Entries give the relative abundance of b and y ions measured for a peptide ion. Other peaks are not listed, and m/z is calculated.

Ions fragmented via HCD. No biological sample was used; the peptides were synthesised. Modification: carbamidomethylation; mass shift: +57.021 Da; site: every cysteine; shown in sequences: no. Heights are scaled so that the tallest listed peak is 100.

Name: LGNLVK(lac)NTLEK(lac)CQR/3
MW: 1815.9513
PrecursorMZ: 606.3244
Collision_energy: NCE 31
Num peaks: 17
171.113 51 b2
175.119 68 y1
285.156 100 b3
303.178 29 y2
349.216 4 b6²⁺
398.240 65 b4
406.237 5 b7²⁺
456.761 22 b8²⁺
497.308 17 b5
560.774 7 y8²⁺
660.832 8 y9²⁺
697.424 24 b6
766.909 4 y11²⁺
912.515 12 b8
1006.499 1 y7
1025.599 1 b9
1154.642 1 b10

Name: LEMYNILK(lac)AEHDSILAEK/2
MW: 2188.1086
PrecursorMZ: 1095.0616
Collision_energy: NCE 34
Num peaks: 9
147.113 63 y1
243.134 100 b2
347.193 33 y3
374.174 25 b3
460.277 37 y4
1041.521 28 y9
1112.558 43 y10
1312.674 39 y11
1425.758 39 y12

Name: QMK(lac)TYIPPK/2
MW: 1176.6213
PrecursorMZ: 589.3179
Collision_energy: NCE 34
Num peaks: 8
147.113 12 y1
244.166 28 y2
260.106 1 b2
341.218 100 y3
454.302 4 y4
617.366 3 y5
718.413 8 y6
918.529 6 y7

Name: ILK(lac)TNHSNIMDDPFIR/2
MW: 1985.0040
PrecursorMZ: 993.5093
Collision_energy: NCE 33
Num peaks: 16
175.119 22 y1
427.292 5 b3
532.324 100 y4
647.351 8 y5
762.378 3 y6
779.441 4 b6
893.419 7 y7
980.516 3 b8
1006.503 4 y8
1120.546 7 y9
1207.578 14 y10
1339.667 3 b11
1344.636 7 y11
1454.694 7 b12
1458.679 4 y12
1559.727 4 y13

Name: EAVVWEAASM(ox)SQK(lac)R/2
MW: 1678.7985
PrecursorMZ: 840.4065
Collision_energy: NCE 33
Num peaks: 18
175.119 37 y1
201.087 79 b2
300.155 100 b3
375.235 11 y2
399.224 22 b4
503.294 7 y3
585.303 14 b5
590.326 23 y4
641.298 6 y10²⁺
714.346 8 b6
737.361 13 y5
824.393 50 y6
856.420 7 b8
895.430 56 y7
966.467 85 y8
1095.510 81 y9
1281.589 84 y10
1380.658 24 y11

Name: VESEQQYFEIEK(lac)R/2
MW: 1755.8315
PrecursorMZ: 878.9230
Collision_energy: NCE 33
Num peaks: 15
175.119 39 y1
229.118 49 b2
316.150 13 b3
375.235 45 y2
445.193 6 b4
504.278 45 y3
617.362 45 y4
701.310 5 b6
746.404 43 y5
893.473 86 y6
1056.536 100 y7
1184.595 61 y8
1312.653 28 y9
1441.696 10 y10
1528.728 20 y11

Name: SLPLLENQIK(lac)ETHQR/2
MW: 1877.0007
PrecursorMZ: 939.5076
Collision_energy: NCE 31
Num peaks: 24
175.119 38 y1
201.123 17 b2
298.176 40 b3
303.178 14 y2
411.260 16 b4
440.236 28 y3
541.284 24 y4
613.318 8 y9²⁺
669.369 6 b11²⁺
670.327 20 y5
734.381 13 y11²⁺
788.422 1 b13²⁺
839.450 100 y13²⁺
852.452 8 b14²⁺
870.443 39 y6
895.488 6 b8
895.992 3 y14²⁺
983.527 18 y7
1008.572 1 b9
1111.585 11 y8
1225.628 18 y9
1354.671 25 y10
1467.755 13 y11
1677.892 6 y13

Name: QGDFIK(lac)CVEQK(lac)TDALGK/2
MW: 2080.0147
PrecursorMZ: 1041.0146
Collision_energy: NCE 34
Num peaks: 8
147.113 32 y1
186.087 2 b2
204.134 100 y2
317.218 56 y3
448.183 10 b4
1520.762 8 y12
1693.774 10 b13
1934.916 7 b16

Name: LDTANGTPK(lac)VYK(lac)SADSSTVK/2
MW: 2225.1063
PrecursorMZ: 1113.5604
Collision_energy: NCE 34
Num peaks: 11
229.118 44 b2
330.166 24 b3
521.293 36 y5
636.320 28 y6
707.357 19 y7
777.406 39 y13²⁺
794.389 59 y8
994.505 32 y9
1157.568 93 y10
1256.637 48 y11
1553.806 100 y13

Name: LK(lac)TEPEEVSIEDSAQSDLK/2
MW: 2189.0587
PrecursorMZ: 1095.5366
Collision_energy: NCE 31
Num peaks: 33
147.113 8 y1
260.197 8 y2
314.207 100 b2
375.224 2 y3
415.255 44 b3
462.256 13 y4
544.298 21 b4
553.272 1 y10²⁺
590.314 7 y5
641.350 1 b5
661.352 9 y6
664.335 3 b11²⁺
748.384 16 y7
770.393 5 b6
823.891 7 y15²⁺
863.411 19 y8
888.413 1 y16²⁺
899.436 8 b7
938.937 3 y17²⁺
992.453 31 y9
998.504 6 b8
1022.484 1 b18²⁺
1038.995 2 y18²⁺
1105.537 14 y10
1192.569 44 y11
1198.620 1 b10
1291.638 25 y12
1420.680 12 y13
1549.723 2 y14
1646.776 46 y15
1728.817 1 b15
1775.818 5 y16
1876.866 11 y17

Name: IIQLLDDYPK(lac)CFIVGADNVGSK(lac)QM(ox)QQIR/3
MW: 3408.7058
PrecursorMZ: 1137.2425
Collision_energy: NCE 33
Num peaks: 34
175.119 34 y1
227.175 21 b2
288.203 18 y2
355.234 92 b3
416.262 18 y3
468.318 41 b4
510.269 4 y7²⁺
544.320 19 y4
581.402 14 b5
582.296 2 y9²⁺
631.830 4 y10²⁺
636.348 5 b10²⁺
691.356 21 y5
696.429 5 b6
811.456 12 b7
819.414 28 y6
859.928 1 y15²⁺
974.519 30 b8
1019.530 11 y7
1071.572 2 b9
1106.562 17 y8
1163.584 100 y9
1170.078 1 y19²⁺
1262.652 14 y10
1271.688 6 b10
1376.695 14 y11
1491.722 12 y12
1528.247 4 y25²⁺
1562.759 6 y13
1592.276 5 y26²⁺
1619.781 28 y14
1718.849 13 y15
1831.933 3 y16
1979.001 2 y17

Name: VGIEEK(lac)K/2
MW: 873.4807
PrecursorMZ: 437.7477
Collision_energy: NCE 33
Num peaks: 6
147.113 43 y1
157.097 69 b2
347.229 90 y2
476.271 46 y3
605.314 100 y4
718.398 90 y5

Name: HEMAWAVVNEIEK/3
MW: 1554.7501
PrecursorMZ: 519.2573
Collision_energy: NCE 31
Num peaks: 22
147.113 29 y1
267.109 24 b2
276.155 25 y2
328.136 15 b5²⁺
363.655 1 b6²⁺
389.239 31 y3
398.149 9 b3
413.189 5 b7²⁺
469.186 44 b4
518.282 20 y4
544.293 1 y9²⁺
584.266 5 b10²⁺
632.325 52 y5
655.266 28 b5
705.330 100 b12²⁺
709.853 1 y12²⁺
726.303 74 b6
731.393 72 y6
825.371 16 b7
830.462 26 y7
901.499 13 y8
924.440 1 b8